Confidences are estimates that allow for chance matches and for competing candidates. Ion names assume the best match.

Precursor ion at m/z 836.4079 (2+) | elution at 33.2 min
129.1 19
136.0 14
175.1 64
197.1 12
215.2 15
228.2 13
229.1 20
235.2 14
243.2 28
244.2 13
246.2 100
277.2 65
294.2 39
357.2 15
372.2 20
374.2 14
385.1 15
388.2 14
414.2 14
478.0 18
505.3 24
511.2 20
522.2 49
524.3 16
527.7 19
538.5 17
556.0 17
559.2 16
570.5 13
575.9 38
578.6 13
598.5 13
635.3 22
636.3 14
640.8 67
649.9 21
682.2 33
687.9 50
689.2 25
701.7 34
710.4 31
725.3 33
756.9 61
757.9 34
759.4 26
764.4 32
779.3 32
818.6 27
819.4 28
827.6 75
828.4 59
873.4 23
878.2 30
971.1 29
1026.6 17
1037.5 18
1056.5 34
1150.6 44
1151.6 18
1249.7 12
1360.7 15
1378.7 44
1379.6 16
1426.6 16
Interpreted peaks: 175.1 = y1 +R | 246.2 = y2 +A | 522.2 = y4 +FE | 779.3 = y7 +AGE | 1037.5 = y9 +EE | 1150.6 = y10 +L | 1249.7 = y11 +V | 1378.7 = y12 +E | 294.2 = b2 +HR | 635.3 = b5 +EVL | 764.4 = b6 +E | 1426.6 = b12 | 228.2 = y2-18 | 229.1 = y2-17 | 357.2 = y3-18 | 1360.7 = y12-18 | 277.2 = b2-17 | 505.3 = b4-17 or y4-17 | 575.9 = y10^2 or b10^2 | 827.6 = p-18^2 | 1151.6 = y10+i | 1379.6 = y12+i
Top candidate: HREVLEEAGEFEAR
Estimated confidence: 0.99
Formula: C71H110N22O25 | Theoretical neutral mass: 1670.8012 Da | Matched intensity: 43% | Organism: Mycolicibacterium smegmatis | Neutral mass: 1670.801 Da

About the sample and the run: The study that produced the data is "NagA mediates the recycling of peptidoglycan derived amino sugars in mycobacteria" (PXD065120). Biological source: Mycolicibacterium smegmatis. The sample: material: whole cells; medium: Middlebrook 7H9; time: mid-exponential phase (OD600 0.8); genotype: nagA deletion mutant. The protease used was trypsin. Spectrometer: Orbitrap Fusion. The fragment scans are low resolution (about ±0.5 m/z).